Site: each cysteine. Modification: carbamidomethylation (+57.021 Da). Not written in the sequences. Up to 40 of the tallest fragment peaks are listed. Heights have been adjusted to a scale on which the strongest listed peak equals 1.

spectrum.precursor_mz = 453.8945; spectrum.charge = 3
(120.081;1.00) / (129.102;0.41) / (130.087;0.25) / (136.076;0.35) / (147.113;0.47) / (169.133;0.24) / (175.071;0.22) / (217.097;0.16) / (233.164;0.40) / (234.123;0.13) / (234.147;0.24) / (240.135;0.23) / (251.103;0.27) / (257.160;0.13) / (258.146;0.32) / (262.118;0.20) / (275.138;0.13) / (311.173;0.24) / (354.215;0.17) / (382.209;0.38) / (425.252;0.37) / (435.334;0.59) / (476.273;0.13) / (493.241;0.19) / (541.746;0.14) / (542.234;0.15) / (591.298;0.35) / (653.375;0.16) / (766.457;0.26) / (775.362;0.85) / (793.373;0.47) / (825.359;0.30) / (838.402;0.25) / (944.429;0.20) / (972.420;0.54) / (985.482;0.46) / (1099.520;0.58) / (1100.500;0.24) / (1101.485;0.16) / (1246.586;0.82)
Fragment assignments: {"y(1)": 147.113, "y(6)": 838.402, "y(7)": 985.482, "y(7)²⁺": 493.241, "y(8)": 1099.520, "y(9)": 1246.586, "y(1)-H2O": 129.102, "y(1)-NH3": 130.087, "y(2)-H2O": 257.160, "y(2)-NH3": 258.146, "y(4)-H2O²⁺": 275.138, "y(8)-NH3²⁺": 541.746, "a(2)": 233.164, "int. FN-CO": 234.123, "int. FN": 262.118, "imm F": 120.081, "imm Y": 136.076}
Peptide candidates:
1. IFNFDRYEQK (confidence 99%)
Mass error: -0.2 ppm
Explained intensity: 47%
Cleavages seen: 5 of 9
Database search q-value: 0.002
Measured neutral mass: 1358.662 Da

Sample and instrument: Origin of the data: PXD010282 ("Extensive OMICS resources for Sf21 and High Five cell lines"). Organisms in this study: Spodoptera frugiperda and Trichoplusia ni. Sample conditions: strain: High Five; material: cells; extract: tryptic peptides, high pH reversed-phase prefractionated; method: MaxQuant Andromeda peak list, HCD FTMS. Cleaved with trypsin. The peak lists were processed by MaxQuant, which moves fragments of known charge to their 1+ m/z.